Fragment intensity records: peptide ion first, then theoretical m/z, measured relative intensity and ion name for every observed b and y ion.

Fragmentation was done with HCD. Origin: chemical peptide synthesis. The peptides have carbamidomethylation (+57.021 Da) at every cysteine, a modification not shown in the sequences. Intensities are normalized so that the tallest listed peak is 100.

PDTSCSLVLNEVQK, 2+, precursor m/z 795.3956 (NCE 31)
147.113,18 <y(1)>
213.087,83 <b(2)>
275.171,40 <y(2)>
314.135,56 <b(3)>
374.240,28 <y(3)>
401.167,20 <b(4)>
503.282,20 <y(4)>
561.197,13 <b(5)>
595.316,1 <y(10)++>
617.325,60 <y(5)>
730.409,100 <y(6)>
761.313,25 <b(7)>
829.478,74 <y(7)>
860.382,34 <b(8)>
942.562,33 <y(8)>
973.466,15 <b(9)>
1029.594,60 <y(9)>
1087.509,5 <b(10)>
1189.625,37 <y(10)>
1216.551,14 <b(11)>
1276.657,34 <y(11)>
1315.620,3 <b(12)>
1377.704,24 <y(12)>
1492.731,19 <y(13)>

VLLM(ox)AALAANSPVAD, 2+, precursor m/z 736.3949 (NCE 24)
134.045,5 <y(1)>
205.082,32 <y(2)>
213.160,8 <b(2)>
304.150,3 <y(3)>
326.244,6 <b(3)>
401.203,100 <y(4)>
473.279,7 <b(4)>
488.235,30 <y(5)>
544.316,12 <b(5)>
602.278,11 <y(6)>
615.353,38 <b(6)>
673.315,23 <y(7)>
728.438,42 <b(7)>
744.352,27 <y(8)>
799.475,40 <b(8)>
857.436,9 <y(9)>
870.512,25 <b(9)>
928.473,3 <y(10)>
984.555,15 <b(10)>
999.511,2 <y(11)>
1071.587,59 <b(11)>
1267.708,7 <b(13)>

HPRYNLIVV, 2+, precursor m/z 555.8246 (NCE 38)
118.086,11 <y(1)>
217.155,21 <y(2)>
334.667,55 <b(5)++>
391.209,60 <b(6)++>
447.751,8 <b(7)++>
497.285,2 <b(8)++>
668.326,62 <b(5)>
781.410,100 <b(6)>
894.494,34 <b(7)>
973.583,22 <y(8)>

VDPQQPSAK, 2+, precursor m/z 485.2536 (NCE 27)
147.113,1 <y(1)>
215.103,11 <b(2)>
218.150,1 <y(2)>
305.182,1 <y(3)>
312.155,1 <b(3)>
329.680,1 <y(6)++>
378.206,100 <y(7)++>
402.235,7 <y(4)>
435.719,6 <y(8)++>
440.214,1 <b(4)>
530.293,3 <y(5)>
568.273,1 <b(5)>
658.352,2 <y(6)>
755.405,24 <y(7)>
870.432,3 <y(8)>

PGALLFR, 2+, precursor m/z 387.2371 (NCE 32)
155.081,20 <b(2)>
175.119,13 <y(1)>
226.119,16 <b(3)>
274.681,1 <y(4)++>
322.187,6 <y(2)>
339.203,3 <b(4)>
435.271,13 <y(3)>
452.287,1 <b(5)>
548.355,14 <y(4)>
619.393,22 <y(5)>
676.414,100 <y(6)>

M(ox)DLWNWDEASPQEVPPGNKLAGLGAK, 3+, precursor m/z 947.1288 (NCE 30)
147.113,5 <y(1)>
263.070,25 <b(2)>
275.171,5 <y(3)>
376.154,42 <b(3)>
445.277,6 <y(5)>
513.309,7 <y(11)++>
516.314,4 <y(6)>
561.835,61 <y(12)++>
562.233,9 <b(4)>
611.369,3 <y(13)++>
629.398,4 <y(7)>
676.276,6 <b(5)>
788.446,14 <y(16)++>
831.962,6 <y(17)++>
862.355,3 <b(6)>
867.481,4 <y(18)++>
928.557,3 <y(10)>
932.002,4 <y(19)++>
977.382,3 <b(7)>
989.516,8 <y(20)++>
1025.610,14 <y(11)>
1082.555,6 <y(21)++>
1122.663,100 <y(12)>
1139.577,7 <y(22)++>
1221.731,4 <y(13)>
1232.616,4 <y(23)++>
1264.494,3 <b(10)>
1350.774,5 <y(14)>
1575.885,8 <y(16)>

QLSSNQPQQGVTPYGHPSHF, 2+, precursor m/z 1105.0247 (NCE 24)
303.145,10 <y(2)>
329.182,7 <b(3)>
487.230,54 <y(4)>
530.257,14 <b(5)>
624.289,12 <y(5)>
658.315,42 <b(6)>
681.310,15 <y(6)>
776.371,16 <y(14)++>
883.427,9 <b(8)>
897.421,9 <y(16)++>
940.937,11 <y(17)++>
941.426,100 <y(8)>
984.453,31 <y(18)++>
1011.485,12 <b(9)>
1022.485,12 <b(19)++>
1042.474,63 <y(9)>
1167.575,15 <b(11)>
1198.564,30 <y(11)>
1268.623,21 <b(12)>
1326.623,10 <y(12)>
1551.734,91 <y(14)>
1722.819,11 <b(16)>